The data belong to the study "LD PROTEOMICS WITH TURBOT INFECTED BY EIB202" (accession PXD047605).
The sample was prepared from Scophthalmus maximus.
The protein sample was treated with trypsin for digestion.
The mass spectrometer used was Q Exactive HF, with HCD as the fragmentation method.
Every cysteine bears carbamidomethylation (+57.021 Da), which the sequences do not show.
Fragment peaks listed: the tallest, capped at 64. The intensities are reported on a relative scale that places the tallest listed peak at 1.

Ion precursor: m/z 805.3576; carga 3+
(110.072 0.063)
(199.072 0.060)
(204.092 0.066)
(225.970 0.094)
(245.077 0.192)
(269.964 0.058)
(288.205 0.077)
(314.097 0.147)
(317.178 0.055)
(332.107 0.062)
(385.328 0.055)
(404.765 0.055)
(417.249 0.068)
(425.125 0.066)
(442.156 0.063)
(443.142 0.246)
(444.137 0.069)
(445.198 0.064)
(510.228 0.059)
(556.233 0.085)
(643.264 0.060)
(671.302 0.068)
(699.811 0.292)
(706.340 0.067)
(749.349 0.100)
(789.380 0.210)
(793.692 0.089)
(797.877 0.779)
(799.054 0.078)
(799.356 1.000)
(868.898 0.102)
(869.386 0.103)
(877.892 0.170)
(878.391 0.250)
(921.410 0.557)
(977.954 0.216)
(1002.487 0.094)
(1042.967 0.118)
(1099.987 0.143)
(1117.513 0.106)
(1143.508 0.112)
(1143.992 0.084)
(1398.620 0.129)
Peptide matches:
1. QSDELSCPVGSHDNVQEDELR | firm, 99%
Mods: only the fixed ones; Molecular formula: C96H152N30O41S; Theoretical neutral mass: 2413.0452 Da; Mass error: +2.4 ppm; Matched intensity: 84%
Peak annotations: 288.205 y2, 417.249 y3, 789.380 y6, 1002.487 y8, 1117.513 y9, 671.302 y11^2, 1398.620 y12, 699.811 y12^2, 749.349 y13^2, 797.877 y14^2, 877.892 y15^2, 921.410 y16^2, 977.954 y17^2, 1099.987 y19^2, 1143.508 y20^2, 868.898 y15-18^2, 869.386 y15-17^2, 199.072 b2-17, 314.097 b3-17, 442.156 b4-18, 443.142 b4-17, 556.233 b5-17, 643.264 b6-17, 799.356 prec-18^3, 245.077 DE internal, 332.107 SDE internal, 110.072 imm H, 878.391 y15^2 13C